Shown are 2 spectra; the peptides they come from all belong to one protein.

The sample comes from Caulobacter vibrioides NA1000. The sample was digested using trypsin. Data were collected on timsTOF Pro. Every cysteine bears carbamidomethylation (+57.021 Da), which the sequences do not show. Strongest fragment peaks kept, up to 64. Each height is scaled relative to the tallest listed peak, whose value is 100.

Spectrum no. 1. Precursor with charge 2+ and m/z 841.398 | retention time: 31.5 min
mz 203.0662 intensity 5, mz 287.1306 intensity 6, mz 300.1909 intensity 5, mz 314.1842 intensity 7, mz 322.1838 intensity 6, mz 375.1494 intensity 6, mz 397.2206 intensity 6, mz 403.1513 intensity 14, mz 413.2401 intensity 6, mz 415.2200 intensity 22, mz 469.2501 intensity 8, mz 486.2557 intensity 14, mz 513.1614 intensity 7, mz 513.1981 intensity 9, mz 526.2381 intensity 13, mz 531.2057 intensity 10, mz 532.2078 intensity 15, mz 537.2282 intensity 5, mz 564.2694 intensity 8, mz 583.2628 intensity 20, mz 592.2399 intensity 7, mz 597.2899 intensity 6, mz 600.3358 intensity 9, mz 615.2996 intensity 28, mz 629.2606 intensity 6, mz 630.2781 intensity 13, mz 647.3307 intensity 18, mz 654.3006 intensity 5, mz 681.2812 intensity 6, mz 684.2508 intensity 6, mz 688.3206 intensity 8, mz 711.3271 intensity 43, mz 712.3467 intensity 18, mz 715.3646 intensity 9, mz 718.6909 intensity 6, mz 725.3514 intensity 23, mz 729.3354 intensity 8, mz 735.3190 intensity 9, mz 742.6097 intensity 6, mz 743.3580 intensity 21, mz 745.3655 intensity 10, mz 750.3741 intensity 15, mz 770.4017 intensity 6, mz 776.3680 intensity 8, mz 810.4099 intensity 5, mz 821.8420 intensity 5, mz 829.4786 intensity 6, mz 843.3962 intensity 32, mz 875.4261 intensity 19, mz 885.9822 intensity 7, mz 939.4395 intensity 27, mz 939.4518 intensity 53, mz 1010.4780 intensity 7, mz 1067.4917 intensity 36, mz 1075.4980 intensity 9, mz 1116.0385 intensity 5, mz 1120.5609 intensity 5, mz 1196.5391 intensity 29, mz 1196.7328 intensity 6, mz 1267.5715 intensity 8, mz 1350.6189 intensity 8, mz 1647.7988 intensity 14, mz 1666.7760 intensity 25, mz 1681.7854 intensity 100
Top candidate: LVSDAEGAVEGAGGM(ox)FR - firm
Labelled peaks:
b3	300.1909
y2	322.1838
b4	415.2200
b5	486.2557
y4	526.2381
y5	583.2628
b6-H2O	597.2899
b6	615.2996
y6	654.3006
y7	711.3271
a8	715.3646
b8-H2O	725.3514
y15 2+	735.3190
b8	743.3580
y8-CH4SO	776.3680
y9	939.4395
y10	1010.4780
y11	1067.4917
y12	1196.5391
y13	1267.5715
parent	1681.7854

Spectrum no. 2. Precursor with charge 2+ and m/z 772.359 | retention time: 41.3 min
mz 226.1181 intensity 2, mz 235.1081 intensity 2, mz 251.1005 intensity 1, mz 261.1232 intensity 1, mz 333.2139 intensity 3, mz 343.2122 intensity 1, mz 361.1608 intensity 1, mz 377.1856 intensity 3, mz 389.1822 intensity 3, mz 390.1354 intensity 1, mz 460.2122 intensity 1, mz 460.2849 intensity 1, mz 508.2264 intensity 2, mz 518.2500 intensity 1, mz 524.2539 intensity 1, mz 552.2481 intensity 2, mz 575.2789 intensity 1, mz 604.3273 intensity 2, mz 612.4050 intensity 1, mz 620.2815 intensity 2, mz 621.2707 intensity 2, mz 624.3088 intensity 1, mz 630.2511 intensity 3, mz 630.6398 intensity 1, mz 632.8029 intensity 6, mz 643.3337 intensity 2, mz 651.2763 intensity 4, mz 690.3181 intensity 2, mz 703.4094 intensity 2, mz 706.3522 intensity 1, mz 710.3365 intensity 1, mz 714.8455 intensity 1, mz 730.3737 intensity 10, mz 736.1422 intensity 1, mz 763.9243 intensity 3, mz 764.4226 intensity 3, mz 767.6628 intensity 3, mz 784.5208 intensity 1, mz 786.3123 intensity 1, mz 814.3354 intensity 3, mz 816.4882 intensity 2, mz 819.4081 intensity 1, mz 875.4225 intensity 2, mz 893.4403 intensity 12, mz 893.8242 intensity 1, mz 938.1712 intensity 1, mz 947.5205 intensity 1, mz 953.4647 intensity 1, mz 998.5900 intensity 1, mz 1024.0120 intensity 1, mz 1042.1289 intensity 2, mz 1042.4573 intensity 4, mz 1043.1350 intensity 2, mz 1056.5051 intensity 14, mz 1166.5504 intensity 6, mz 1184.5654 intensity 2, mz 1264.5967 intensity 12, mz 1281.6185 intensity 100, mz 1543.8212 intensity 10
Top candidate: DFPQYYSYFSVK - firm
Labelled peaks:
internal PQ	226.1181
a2	235.1081
internal YS	251.1005
y3	333.2139
internal PQY	389.1822
internal PQYY	552.2481
y10-NH3 2+	632.8029
b5	651.2763
y11 2+	714.8455
y6	730.3737
b6	814.3354
y7-H2O	875.4225
y7	893.4403
y8	1056.5051
y9-H2O	1166.5504
y9	1184.5654
y10-NH3	1264.5967
y10	1281.6185

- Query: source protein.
  D-alanyl-D-alanine serine-type carboxypeptidase CrbA (crbA, A0A0H3C8K5).

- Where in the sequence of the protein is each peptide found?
  DFPQYYSYFSVK (214-225), LVSDAEGAVEGAGGMFR (405-421).

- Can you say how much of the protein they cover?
  Of 451 residues, they cover 29 (6%).